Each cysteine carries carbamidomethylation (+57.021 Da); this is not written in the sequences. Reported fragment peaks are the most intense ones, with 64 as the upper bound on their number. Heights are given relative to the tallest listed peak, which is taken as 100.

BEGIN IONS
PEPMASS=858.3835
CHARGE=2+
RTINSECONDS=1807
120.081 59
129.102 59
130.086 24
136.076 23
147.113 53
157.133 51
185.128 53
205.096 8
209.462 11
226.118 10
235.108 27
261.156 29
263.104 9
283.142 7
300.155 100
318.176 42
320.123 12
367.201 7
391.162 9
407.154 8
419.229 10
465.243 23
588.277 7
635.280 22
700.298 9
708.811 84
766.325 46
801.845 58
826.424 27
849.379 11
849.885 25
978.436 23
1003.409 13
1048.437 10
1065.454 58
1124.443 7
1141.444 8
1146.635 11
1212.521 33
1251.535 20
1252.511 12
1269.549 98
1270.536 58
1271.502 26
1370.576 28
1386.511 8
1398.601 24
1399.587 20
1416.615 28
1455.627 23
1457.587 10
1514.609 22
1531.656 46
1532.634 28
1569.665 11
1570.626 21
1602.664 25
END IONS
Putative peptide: IADFGFSNEFTFGNK with a sodium ion in place of a proton (+21.982 Da) (unlocalised)
Posterior probability: 0.90
Lower-ranked matches: nothing close
Protein match: Serine/threonine-protein kinase MARK2 (MARK2, Q7KZI7) | Residues: 191-205 | Observed mass: 1714.752 Da
Peak annotations: 120.081 -> imm. F, 129.102 -> y1-18, 130.086 -> y1-17, 147.113 -> y1, 157.133 -> a2, 185.128 -> b2, 205.096 -> internal FG, 235.108 -> internal FS, 261.156 -> y2, 263.104 -> internal DF, 300.155 -> b3, 318.176 -> y3, 320.123 -> internal DFG, 391.162 -> internal ADFG, 465.243 -> y4, 635.280 -> y11^2+, 700.298 -> y12-17^2+, 708.811 -> y12^2+, 766.325 -> y13^2+, 801.845 -> y14^2+, 849.379 -> prec-18^2+, 849.885 -> prec-17^2+, 978.436 -> y8, 1003.409 -> b9, 1048.437 -> y9-17, 1065.454 -> y9, 1212.521 -> y10, 1251.535 -> b11, 1252.511 -> y11-17, 1269.549 -> y11, 1398.601 -> b12, 1399.587 -> y12-17, 1416.615 -> y12, 1455.627 -> b13, 1514.609 -> y13-17, 1531.656 -> y13, 1569.665 -> b14, 1602.664 -> y14

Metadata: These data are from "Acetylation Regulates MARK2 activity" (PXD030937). The sample was sourced from Homo sapiens. Sample details: strain: 293A; material: immunopurified MARK2 gel band from transfected cells; genotype: MARK2-K82R (kinase inactive) overexpression. Proteins were proteolysed with trypsin. Instrument: Q Exactive HF (fragmentation by HCD).